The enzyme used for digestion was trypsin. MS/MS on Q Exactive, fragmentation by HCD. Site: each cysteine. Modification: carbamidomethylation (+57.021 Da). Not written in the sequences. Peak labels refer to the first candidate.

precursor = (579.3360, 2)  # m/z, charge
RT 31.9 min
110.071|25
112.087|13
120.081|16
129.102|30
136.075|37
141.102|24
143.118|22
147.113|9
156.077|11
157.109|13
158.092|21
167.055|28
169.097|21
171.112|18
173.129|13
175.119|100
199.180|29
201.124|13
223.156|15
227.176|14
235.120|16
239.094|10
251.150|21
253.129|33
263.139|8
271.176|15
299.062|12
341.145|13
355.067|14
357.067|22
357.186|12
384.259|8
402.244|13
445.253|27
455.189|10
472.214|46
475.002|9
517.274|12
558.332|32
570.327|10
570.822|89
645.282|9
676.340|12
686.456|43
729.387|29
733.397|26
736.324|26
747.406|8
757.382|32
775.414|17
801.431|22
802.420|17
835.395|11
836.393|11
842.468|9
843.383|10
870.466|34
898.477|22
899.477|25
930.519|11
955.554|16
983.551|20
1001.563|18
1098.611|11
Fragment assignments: y1 +R at 175.12; y6 at 686.46; y8 +ED at 930.52; y9 +A at 1001.56; b3 +RAE at 357.19; b4 +D at 472.21; b7 +TLA at 757.38; b8 +L at 870.47; b9 +L at 983.55; y1-18 at 157.11; y1-17 at 158.09; y2-17 at 271.18; y3-17 at 384.26; b4-17 at 455.19; a7 at 729.39; a8 at 842.47; a9 at 955.55; precursor-18^2+ at 570.33; precursor-17^2+ at 570.82; imm R-17 at 112.09
Best match: RAEDTLALLR [very high]
Calculated mass: 1156.6564 Da | Residues the ladder does not order: T5-A7